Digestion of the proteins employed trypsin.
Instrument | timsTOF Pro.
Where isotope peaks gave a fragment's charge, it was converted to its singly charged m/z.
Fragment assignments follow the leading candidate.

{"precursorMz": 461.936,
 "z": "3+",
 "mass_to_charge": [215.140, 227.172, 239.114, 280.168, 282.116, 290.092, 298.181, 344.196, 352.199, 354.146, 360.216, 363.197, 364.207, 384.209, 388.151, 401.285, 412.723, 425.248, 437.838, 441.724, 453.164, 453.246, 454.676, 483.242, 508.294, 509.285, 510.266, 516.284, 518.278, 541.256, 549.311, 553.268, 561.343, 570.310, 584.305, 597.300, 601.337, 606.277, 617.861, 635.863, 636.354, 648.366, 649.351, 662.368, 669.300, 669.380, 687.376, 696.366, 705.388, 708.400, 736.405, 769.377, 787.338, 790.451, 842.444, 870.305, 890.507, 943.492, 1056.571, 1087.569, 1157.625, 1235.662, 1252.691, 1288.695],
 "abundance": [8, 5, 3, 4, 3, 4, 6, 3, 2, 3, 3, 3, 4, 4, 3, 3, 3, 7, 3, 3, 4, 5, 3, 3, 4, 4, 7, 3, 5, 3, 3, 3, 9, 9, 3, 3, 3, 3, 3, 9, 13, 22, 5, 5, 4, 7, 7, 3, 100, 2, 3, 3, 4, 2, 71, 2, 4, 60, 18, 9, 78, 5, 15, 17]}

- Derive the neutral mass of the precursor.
  In daltons, 1382.786, from (m/z − 1.00728) × 3.

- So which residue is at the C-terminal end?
  Residue: arginine (R).

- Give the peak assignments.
  363.20 = y3 +STR, 648.37 = y6 +SVV, 705.39 = y7 +G, 842.44 = y8 +H, 943.49 = y9 +T, 1056.57 = y10 +L, 1157.63 = y11 +T, 635.86 = y12^2 +L, 227.17 = b2 +IL, 687.38 = y7-H2O, 344.20 = y7-H2O^2, 412.72 = y8-H2O^2, 570.31 = y11-H2O^2, 1252.69 = y12-H2O, 215.14 = int LT, 239.11 = int TH, 282.12 = int HGS, 352.20 = int LTH, 453.25 = int TLTH

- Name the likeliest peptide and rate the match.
  1. ILTLTHGSVVSTR (prob. 99%)